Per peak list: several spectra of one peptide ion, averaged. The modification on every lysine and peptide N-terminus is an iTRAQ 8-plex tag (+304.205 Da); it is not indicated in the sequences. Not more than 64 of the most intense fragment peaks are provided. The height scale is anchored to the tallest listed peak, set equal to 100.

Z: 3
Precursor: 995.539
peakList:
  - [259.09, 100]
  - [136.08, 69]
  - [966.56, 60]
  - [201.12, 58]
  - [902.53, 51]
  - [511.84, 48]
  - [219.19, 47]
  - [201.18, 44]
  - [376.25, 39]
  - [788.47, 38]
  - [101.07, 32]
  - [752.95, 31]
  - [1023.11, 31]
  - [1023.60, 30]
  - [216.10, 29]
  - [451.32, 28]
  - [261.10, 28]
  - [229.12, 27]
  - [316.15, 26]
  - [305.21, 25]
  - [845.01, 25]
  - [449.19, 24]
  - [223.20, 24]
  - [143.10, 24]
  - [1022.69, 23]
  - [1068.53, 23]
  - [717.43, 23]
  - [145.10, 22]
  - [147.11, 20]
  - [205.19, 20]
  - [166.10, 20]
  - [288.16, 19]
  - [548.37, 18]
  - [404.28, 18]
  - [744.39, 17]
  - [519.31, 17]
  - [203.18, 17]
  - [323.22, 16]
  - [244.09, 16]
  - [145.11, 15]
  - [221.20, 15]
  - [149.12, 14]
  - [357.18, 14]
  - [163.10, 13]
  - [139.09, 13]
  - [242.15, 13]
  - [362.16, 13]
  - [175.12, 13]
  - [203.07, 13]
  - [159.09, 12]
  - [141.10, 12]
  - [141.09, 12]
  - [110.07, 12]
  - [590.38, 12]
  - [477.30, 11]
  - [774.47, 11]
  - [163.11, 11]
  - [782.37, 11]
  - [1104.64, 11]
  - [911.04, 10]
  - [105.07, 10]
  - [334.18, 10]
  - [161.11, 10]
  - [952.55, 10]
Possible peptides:
1) ATLKPEGQAALDQLYSQLSN(+0.98)LD (very high, 99%)
Mods: deamidation on N20
Monoisotopic mass: 2983.5964 Da
Intensity explained: 43%
Cleavages seen: 14 of 21
Source protein: Outer membrane protein A (ompA, P0A910)
Residues: 228-249
Species: Escherichia coli
Stretches of unproven order: P5-Q8, S16-L18, N20-D22
Fragment matches:
101.07: Imm-Q
136.08: Imm-Y
229.12: y2-H2O
305.21: intact tag
316.15: internal LSN(+0.98)
357.18: internal LDQ
362.16: y3
376.25: b1
449.19: y4
477.30: b2
511.84: b4 2+
590.38: b3
717.43: b8 2+
752.95: b9 2+
788.47: b10 2+
845.01: b11 2+
902.53: b12 2+
966.56: b13 2+
1022.69: b4
1023.11: b14 2+
1023.60: b14 2+ iso1
1104.64: b15 2+

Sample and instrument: The sample originates from Escherichia coli. The spectra were recorded with HCD fragmentation.